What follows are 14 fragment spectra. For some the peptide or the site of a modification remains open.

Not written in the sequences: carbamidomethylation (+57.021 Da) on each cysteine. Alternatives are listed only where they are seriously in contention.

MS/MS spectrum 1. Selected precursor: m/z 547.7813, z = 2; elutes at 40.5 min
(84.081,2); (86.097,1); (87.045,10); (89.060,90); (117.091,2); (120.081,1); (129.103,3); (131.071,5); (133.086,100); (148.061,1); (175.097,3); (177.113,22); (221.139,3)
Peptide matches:
* MNVKVLDFE: 60%
Ions assigned: immonium K-NH3 84.081, immonium L/I 86.097, immonium F 120.081, y1 148.061

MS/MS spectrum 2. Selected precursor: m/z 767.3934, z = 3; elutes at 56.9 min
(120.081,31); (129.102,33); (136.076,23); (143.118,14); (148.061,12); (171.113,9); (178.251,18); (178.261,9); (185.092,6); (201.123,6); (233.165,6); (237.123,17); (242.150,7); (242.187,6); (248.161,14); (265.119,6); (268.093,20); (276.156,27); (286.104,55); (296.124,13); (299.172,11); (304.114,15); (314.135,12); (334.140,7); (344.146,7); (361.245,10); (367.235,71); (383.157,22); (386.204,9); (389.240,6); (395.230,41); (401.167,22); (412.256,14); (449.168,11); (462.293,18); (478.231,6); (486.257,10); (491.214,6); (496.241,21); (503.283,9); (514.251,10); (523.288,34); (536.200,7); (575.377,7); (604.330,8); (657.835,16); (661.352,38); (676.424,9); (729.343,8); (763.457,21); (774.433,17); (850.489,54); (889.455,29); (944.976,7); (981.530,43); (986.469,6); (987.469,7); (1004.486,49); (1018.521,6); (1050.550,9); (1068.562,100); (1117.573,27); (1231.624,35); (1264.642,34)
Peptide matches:
* [Gln->pyro-Glu]-QLGLQPSESIFLDDLGTNLKE: 99%
Share of listed intensity explained: 55%
Bond coverage: 13 of 20
Order not fixed by the main ion series: Q1-L4, P6-I10
Ions assigned: immonium F 120.081, internal LG-CO 143.118, y1 148.061, internal LG 171.113, internal PS 185.092, internal SI 201.123, internal LQ 242.150, internal LK 242.187, b3-NH3 265.119, y2 276.156, internal SES-H2O 286.104, internal PSE-H2O 296.124, internal GLQ 299.172, internal SES 304.114, internal PSE 314.135, internal LDD 344.146, a4 367.235, internal LGTN 386.204, y3 389.240, b4 395.230, internal PSES 401.167, internal LGLQ 412.256, y4-NH3 486.257, internal FLDD 491.214, y4 503.283, internal PSESI 514.251, b5 523.288, y5 604.330, y6 661.352, y7 774.433, y8 889.455, y9-NH3 987.469, y9 1004.486, b10-H2O 1018.521, y10 1117.573, y11 1264.642

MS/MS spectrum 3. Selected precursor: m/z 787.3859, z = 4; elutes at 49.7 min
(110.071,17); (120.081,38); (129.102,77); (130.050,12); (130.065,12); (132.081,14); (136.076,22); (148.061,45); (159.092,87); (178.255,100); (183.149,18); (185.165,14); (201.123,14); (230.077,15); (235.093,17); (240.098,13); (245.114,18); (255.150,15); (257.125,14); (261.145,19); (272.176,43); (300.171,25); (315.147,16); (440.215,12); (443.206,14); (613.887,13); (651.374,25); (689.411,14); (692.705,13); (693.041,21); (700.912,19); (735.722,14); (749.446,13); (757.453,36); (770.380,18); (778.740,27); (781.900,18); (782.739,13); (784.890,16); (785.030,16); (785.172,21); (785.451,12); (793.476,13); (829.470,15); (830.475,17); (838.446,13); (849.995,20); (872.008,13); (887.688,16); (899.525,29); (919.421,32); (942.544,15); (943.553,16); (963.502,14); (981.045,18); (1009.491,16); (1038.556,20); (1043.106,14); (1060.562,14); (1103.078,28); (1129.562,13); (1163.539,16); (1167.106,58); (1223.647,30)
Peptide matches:
* WLMKNMDPLNDNIATLLHQSSDKFVSE: 60%
Ions assigned: immonium H 110.071, immonium F 120.081, y1-H2O 130.050, y1 148.061, immonium W 159.092, y2 235.093, a2 272.176, b2 300.171, internal DPLN 440.215, b7 919.421, y18++ 1009.491, b9 1129.562, y10 1163.539

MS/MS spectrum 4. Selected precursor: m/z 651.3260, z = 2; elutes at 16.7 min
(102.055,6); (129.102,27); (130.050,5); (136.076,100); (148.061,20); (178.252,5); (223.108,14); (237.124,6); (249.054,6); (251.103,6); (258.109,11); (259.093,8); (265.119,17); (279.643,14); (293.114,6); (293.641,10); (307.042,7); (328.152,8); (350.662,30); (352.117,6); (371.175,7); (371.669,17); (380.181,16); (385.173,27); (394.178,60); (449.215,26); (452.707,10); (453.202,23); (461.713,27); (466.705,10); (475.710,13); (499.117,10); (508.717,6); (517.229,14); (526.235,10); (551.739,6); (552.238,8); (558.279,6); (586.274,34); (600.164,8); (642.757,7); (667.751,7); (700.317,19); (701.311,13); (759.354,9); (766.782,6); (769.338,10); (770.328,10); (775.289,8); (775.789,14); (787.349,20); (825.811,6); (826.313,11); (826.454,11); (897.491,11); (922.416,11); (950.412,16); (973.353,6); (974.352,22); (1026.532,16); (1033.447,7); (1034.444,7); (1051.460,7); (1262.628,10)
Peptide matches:
* GTAQQRLAAEQE: 90%
Share of listed intensity explained: 10%
Bond coverage: 4 of 11
Order not fixed by the main ion series: G1-A8
Ions assigned: immonium E 102.055, y1-H2O 130.050, y1 148.061, y2-H2O 258.109, y2-NH3 259.093, b8 826.454, b9 897.491, b10 1026.532

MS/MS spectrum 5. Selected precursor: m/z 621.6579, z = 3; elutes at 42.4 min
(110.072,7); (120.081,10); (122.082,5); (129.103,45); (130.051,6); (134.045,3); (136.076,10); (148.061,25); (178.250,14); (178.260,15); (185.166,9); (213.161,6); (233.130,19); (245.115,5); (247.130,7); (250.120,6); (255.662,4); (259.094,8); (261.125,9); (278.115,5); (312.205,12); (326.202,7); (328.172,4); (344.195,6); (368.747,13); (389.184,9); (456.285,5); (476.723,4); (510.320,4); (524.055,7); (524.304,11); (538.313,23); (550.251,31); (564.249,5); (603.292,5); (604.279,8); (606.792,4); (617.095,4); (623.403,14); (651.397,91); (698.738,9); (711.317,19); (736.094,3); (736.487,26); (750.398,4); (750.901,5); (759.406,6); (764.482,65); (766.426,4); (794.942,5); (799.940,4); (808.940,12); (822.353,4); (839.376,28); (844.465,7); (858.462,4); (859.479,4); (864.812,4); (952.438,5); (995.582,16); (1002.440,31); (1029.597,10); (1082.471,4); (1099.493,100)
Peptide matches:
* NRGPILLPYQFRMEE: 99%
Share of listed intensity explained: 65%
Bond coverage: 9 of 14
Order not fixed by the main ion series: N1-G3, P4-I5, R12-E14
Ions assigned: immonium F 120.081, y1-H2O 130.051, immonium Y 136.076, y1 148.061, internal PY-CO 233.130, y2-H2O 259.094, internal PY 261.125, b6++ 326.202, b3 328.172, internal PYQ 389.184, a5 510.320, b5 538.313, y8++ 550.251, y4 564.249, y9++ 606.792, a6 623.403, b6 651.397, y5 711.317, a7 736.487, y12-H2O++ 759.406, b7 764.482, y6-NH3 822.353, y6 839.376, b14++ 858.462, y7 1002.440, y8-NH3 1082.471, y8 1099.493

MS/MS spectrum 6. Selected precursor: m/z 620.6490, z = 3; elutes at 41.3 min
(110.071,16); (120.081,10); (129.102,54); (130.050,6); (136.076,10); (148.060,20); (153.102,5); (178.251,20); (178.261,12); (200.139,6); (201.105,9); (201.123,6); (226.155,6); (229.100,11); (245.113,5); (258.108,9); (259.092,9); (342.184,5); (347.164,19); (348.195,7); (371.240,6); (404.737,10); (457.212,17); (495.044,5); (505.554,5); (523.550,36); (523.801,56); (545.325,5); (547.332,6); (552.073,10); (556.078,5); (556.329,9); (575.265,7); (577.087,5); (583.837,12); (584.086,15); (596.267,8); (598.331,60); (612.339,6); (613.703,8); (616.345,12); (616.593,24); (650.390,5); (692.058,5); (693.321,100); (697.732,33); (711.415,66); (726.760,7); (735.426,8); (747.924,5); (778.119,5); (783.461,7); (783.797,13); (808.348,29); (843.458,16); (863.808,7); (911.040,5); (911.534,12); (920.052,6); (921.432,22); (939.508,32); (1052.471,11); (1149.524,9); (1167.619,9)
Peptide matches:
* IRNVDIPMLDPYREE: 99%
Share of listed intensity explained: 48%
Bond coverage: 8 of 14
Order not fixed by the main ion series: I1-D5, Y12-E14
Ions assigned: y1-H2O 130.050, immonium Y 136.076, y1 148.060, internal PM-CO 201.105, internal PM 229.100, y2-H2O 259.092, internal IPM 342.184, y5++ 347.164, b7++ 404.737, internal DIPM 457.212, y9++ 575.265, y4 596.267, b5 598.331, y5 693.321, b6 711.415, y6 808.348, y7 921.432, b8 939.508, y8 1052.471, y9 1149.524, b10 1167.619

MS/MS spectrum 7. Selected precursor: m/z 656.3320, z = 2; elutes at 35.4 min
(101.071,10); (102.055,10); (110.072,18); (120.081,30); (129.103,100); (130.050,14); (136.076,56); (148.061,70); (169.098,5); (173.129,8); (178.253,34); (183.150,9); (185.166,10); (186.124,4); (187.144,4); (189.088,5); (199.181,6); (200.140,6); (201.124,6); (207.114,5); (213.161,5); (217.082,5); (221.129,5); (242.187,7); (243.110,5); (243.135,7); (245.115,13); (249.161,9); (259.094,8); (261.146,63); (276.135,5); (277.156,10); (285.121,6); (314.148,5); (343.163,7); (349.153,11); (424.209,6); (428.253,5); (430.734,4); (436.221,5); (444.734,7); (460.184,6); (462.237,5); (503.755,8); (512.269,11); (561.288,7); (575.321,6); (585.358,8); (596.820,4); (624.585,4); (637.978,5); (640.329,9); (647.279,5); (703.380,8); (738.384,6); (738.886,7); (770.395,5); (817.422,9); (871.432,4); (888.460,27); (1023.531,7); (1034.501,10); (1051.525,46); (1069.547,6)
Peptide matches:
* LKDAFQNAYLE: 99%
Share of listed intensity explained: 56%
Bond coverage: 8 of 10
Order not fixed by the main ion series: L1-K2, D3-A4
Ions assigned: immonium Q 101.071, immonium E 102.055, immonium F 120.081, y1-H2O 130.050, immonium Y 136.076, y1 148.061, b2 242.187, internal QN 243.110, y2-H2O 243.135, internal YL-CO 249.161, y2 261.146, internal FQ 276.135, internal YL 277.156, internal QNA 314.148, internal NAY 349.153, y3 424.209, b4 428.253, b8-NH3++ 436.221, b8++ 444.734, internal KDAF 462.237, b5 575.321, b6 703.380, b7 817.422, b8-NH3 871.432, b8 888.460, a9 1023.531, b9-NH3 1034.501, b9 1051.525

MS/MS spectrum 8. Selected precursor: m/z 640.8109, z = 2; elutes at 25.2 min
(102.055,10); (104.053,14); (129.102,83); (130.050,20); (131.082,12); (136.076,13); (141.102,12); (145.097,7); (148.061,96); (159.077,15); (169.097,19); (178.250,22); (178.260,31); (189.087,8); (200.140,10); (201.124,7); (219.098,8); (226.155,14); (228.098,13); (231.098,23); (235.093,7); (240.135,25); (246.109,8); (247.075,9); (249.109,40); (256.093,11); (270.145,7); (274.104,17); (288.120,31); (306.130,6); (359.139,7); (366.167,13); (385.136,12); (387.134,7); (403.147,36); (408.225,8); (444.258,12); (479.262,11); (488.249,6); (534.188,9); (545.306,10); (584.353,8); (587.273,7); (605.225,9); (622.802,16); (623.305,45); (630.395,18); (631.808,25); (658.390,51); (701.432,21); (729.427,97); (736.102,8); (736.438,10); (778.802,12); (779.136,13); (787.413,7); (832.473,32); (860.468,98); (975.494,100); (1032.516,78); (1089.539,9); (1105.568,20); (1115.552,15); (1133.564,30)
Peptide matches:
* STVRTIAMDGTE: 99%
Share of listed intensity explained: 68%
Bond coverage: 9 of 11
Order not fixed by the main ion series: S1-T2, V3-R4
Ions assigned: immonium E 102.055, immonium M 104.053, y1-H2O 130.050, internal GT-CO 131.082, y1 148.061, internal GT 159.077, b2 189.087, internal TV 201.124, y2-H2O 231.098, internal MD 247.075, y2 249.109, internal DGT-H2O 256.093, b3-H2O 270.145, internal DGT 274.104, y3-H2O 288.120, y3 306.130, y4-H2O 403.147, b4 444.258, b9++ 488.249, y5-H2O 534.188, b5 545.306, y6-H2O 605.225, a6 630.395, p-H2O++ 631.808, b6 658.390, a7 701.432, b7 729.427, a8 832.473, b8 860.468, b9 975.494, b10 1032.516, a11 1105.568, b11-H2O 1115.552, b11 1133.564

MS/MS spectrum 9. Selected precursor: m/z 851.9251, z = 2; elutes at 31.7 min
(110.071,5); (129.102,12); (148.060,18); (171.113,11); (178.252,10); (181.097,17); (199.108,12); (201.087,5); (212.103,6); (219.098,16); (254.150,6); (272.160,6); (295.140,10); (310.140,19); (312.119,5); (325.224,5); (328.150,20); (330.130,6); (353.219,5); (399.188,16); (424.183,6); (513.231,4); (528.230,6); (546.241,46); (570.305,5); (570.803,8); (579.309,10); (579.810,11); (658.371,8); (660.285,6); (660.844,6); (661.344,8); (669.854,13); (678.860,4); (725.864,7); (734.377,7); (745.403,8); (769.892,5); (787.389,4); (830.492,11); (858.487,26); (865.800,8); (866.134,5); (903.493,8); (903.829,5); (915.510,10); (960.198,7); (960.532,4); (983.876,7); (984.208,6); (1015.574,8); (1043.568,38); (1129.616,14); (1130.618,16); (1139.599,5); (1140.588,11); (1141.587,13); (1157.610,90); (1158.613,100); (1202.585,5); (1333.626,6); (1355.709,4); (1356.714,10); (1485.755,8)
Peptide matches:
* LGTVMRSLGQNPTEAE: 99%
Share of listed intensity explained: 76%
Bond coverage: 11 of 15
Order not fixed by the main ion series: L1-G2, V4-R6, P12-T13
Ions assigned: y1 148.060, b2 171.113, internal PT-H2O 181.097, internal PT 199.108, y2-H2O 201.087, internal NP 212.103, y2 219.098, b3-H2O 254.150, b3 272.160, internal PTE-H2O 310.140, internal PTE 328.150, y3-H2O 330.130, b4-H2O 353.219, internal PTEA 399.188, y5-H2O 528.230, y5 546.241, b11-H2O++ 570.305, b11++ 579.309, b11++ isotope 579.810, b6 658.371, y6 660.285, b7 745.403, b15-NH3++ 769.892, a8 830.492, b8 858.487, b9 915.510, a10 1015.574, b10 1043.568, a11 1129.616, a11 isotope 1130.618, b11-H2O 1139.599, b11-NH3 1140.588, b11-NH3 isotope 1141.587, b11 1157.610, b11 isotope 1158.613, b13 1355.709

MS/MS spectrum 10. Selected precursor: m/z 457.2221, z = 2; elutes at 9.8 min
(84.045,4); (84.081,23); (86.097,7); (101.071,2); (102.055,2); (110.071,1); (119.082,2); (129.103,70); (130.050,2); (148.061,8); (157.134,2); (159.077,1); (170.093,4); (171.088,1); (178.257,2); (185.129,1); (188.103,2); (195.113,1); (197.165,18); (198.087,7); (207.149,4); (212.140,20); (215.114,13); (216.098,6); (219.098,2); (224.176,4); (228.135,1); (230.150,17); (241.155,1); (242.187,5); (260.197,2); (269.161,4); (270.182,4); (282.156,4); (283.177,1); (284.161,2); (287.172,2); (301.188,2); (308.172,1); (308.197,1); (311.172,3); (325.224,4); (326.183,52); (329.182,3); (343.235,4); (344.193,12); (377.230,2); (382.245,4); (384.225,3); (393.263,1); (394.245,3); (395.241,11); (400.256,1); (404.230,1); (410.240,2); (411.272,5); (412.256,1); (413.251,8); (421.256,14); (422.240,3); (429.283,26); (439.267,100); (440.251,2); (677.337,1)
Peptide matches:
* LAGHQTSAE: 45%
Ions assigned: immonium E-H2O 84.045, immonium L/I 86.097, immonium Q 101.071, immonium E 102.055, immonium H 110.071, y1-H2O 130.050, y1 148.061, a2 157.134, b2 185.129, y2 219.098, b7-H2O 677.337

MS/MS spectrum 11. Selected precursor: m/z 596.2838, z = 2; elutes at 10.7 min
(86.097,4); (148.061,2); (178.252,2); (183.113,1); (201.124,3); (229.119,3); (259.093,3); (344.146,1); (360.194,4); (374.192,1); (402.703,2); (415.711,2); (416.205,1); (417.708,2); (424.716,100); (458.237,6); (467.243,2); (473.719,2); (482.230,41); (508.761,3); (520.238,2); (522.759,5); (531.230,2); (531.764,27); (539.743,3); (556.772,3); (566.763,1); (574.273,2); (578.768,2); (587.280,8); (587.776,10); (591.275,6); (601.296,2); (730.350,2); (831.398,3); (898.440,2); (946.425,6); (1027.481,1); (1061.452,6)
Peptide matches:
* LDDTRASREE: 99%
Share of listed intensity explained: 81%
Bond coverage: 8 of 9
Order not fixed by the main ion series: S7-R8
Ions assigned: immonium L/I 86.097, y1 148.061, a2 201.124, b2 229.119, y2-H2O 259.093, b3 344.146, y6++ 374.192, y7-H2O++ 415.711, y7-NH3++ 416.205, y7++ 424.716, b8++ 458.237, y8-NH3++ 473.719, y8++ 482.230, y4 520.238, b9++ 522.759, y9-NH3++ 531.230, y9++ 539.743, p-H2O++ 587.280, p-NH3++ 587.776, y5 591.275, b5 601.296, y6-NH3 730.350, y7-NH3 831.398, b8-NH3 898.440, y8-NH3 946.425, b9-NH3 1027.481, y9-NH3 1061.452

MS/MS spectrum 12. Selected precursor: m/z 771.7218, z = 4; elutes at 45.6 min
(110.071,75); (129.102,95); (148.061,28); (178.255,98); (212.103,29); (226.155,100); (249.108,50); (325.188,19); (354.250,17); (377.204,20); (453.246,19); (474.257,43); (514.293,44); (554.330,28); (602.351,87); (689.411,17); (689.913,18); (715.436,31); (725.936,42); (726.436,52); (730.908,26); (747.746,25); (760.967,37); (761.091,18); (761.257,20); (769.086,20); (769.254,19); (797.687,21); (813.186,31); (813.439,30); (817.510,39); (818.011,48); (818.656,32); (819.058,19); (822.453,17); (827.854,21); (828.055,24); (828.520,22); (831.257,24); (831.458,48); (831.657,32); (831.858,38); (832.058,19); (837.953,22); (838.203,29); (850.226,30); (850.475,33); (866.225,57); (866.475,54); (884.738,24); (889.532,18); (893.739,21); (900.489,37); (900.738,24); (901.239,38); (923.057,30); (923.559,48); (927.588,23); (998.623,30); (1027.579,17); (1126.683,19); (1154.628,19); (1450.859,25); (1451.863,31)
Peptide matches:
* LNKLLGRVTIAQGGVLPNIQAVLLPKKTE: 90%
Share of listed intensity explained: 38%
Bond coverage: 12 of 28
Order not fixed by the main ion series: L1-V15, P17-N18, P25-K26
Ions assigned: y1 148.061, b4-H2O++ 226.155, y2 249.108, internal LPN 325.188, internal PKK 354.250, y3 377.204, internal PNIQ 453.246, y5 602.351, y6 715.436, y13++ 725.936, y13++ isotope 726.436, b15++ 760.967, b16++ 817.510, b16++ isotope 818.011, y7 828.520, b18++ 923.057, b18++ isotope 923.559, y8 927.588, y9 998.623, y10 1126.683, y13 1450.859, y13 isotope 1451.863

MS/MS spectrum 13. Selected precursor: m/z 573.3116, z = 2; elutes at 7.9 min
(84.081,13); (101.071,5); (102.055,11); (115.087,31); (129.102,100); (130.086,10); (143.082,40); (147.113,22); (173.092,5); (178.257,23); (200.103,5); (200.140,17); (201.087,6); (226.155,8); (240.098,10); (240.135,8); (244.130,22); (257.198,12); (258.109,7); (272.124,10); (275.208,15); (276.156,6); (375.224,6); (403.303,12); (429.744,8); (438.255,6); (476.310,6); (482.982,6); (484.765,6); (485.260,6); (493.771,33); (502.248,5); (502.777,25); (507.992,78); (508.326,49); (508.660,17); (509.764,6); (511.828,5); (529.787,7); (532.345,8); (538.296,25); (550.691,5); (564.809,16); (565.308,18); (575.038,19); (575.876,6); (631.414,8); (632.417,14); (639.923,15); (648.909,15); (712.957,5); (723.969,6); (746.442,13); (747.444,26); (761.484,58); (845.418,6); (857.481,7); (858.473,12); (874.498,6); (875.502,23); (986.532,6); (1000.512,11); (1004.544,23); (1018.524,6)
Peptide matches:
* AAEQDVEKKK: 99%
Share of listed intensity explained: 34%
Bond coverage: 8 of 9
Order not fixed by the main ion series: none
Ions assigned: immonium K-NH3 84.081, immonium Q 101.071, immonium E 102.055, a2 115.087, y1-H2O 129.102, y1-NH3 130.086, b2 143.082, y1 147.113, a3 244.130, y2-H2O 257.198, b3 272.124, y2 275.208, y3 403.303, y4 532.345, y5 631.414, y6 746.442, y7-NH3 857.481, y7 874.498

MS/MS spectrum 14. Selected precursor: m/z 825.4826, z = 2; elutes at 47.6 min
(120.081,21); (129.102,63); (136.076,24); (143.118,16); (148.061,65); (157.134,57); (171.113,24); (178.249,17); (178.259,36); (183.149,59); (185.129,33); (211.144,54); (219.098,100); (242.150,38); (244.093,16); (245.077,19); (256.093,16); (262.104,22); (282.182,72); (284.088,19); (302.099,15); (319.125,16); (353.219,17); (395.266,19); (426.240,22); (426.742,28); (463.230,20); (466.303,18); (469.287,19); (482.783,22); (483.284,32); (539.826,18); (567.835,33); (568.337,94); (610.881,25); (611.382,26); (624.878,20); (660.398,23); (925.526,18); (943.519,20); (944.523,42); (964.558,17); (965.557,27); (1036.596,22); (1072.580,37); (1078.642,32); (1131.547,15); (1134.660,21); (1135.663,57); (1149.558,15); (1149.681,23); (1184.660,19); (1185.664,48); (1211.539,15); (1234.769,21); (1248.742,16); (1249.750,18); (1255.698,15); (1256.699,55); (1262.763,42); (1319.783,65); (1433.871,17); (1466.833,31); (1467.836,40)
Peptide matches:
* AIPLALQGRDIIGLAE: 90%
Share of listed intensity explained: 23%
Bond coverage: 7 of 15
Order not fixed by the main ion series: A1-I2, L6-Q7, G8-L14
Ions assigned: y1 148.061, a2 157.134, b2 185.129, y2 219.098, internal GLA 242.150, b3 282.182, b4 395.266, b5 466.303, y9 943.519, y11 1184.660, y12 1255.698

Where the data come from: Species of origin: Homo sapiens. HA/SBP-tagged ACAD10 affinity-purified from HepG2 lysate with anti-HA or streptavidin beads; S-Trap digestion with trypsin/LysC; nano-LC reversed-phase C18 gradient; Orbitrap Fusion Lumos DDA with HCD, Orbitrap MS1/MS2; Proteome Discoverer Sequest search. Conditions of this sample: material: cell lysate affinity pull-down; extract: anti-HA pull-down. Which instrument and fragmentation? Orbitrap Fusion Lumos and HCD.